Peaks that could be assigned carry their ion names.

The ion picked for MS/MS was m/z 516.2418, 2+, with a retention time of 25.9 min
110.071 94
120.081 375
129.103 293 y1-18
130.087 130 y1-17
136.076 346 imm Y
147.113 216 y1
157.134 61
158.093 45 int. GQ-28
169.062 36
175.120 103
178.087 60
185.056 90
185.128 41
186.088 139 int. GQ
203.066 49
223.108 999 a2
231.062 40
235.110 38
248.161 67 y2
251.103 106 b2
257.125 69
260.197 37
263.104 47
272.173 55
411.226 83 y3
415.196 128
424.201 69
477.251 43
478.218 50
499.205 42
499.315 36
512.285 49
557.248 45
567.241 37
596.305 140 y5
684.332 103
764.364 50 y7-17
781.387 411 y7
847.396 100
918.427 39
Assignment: SYGQGQYTK - high
Formula: C45H66N12O16; Calculated mass: 1030.4720 Da; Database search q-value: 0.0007; From protein: 26S proteasome regulatory subunit 7 (101744256, A0A8R1WIX3)

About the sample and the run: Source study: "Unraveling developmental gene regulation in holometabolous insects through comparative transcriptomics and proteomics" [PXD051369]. Source organism: Bombyx mori. Experimental condition: material: whole animal; time: pupa, day 3 post-pupation; stage: pupa. Proteins were cut into peptides with trypsin. Spectra were acquired by HCD fragmentation; the instrument was Orbitrap Exploris 480.